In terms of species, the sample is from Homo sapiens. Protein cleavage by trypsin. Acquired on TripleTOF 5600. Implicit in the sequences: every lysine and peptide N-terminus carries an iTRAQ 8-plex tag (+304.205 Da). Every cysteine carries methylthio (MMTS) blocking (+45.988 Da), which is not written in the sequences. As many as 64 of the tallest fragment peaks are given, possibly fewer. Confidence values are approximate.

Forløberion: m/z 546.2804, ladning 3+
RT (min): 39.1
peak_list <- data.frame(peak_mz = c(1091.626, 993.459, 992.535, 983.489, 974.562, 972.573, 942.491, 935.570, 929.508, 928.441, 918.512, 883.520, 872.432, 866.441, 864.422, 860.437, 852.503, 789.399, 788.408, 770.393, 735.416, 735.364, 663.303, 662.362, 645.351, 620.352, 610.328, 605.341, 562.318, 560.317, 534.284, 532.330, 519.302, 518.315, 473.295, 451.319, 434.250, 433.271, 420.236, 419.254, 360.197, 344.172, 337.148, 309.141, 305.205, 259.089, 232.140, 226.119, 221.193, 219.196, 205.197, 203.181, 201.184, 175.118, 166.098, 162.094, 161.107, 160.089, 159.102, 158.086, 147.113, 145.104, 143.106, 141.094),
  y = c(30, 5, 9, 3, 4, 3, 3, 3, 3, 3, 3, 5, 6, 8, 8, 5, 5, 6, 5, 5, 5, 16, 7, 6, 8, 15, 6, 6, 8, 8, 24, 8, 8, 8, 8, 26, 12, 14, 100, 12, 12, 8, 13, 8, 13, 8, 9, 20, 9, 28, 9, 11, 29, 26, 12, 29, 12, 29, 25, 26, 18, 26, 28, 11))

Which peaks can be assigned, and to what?
y1 175.118 | y2 232.140 | y3 360.197 | b1 420.236 | y5 620.352 | b3 645.351 | y6 735.364 | y7 864.422

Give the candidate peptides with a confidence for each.
1) DPQQEDFLQGR [secure, 99%]

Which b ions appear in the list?
b1 and b3.

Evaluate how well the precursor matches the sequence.
The calculated m/z equals 546.2793; accordingly, the error equals +2.1 ppm.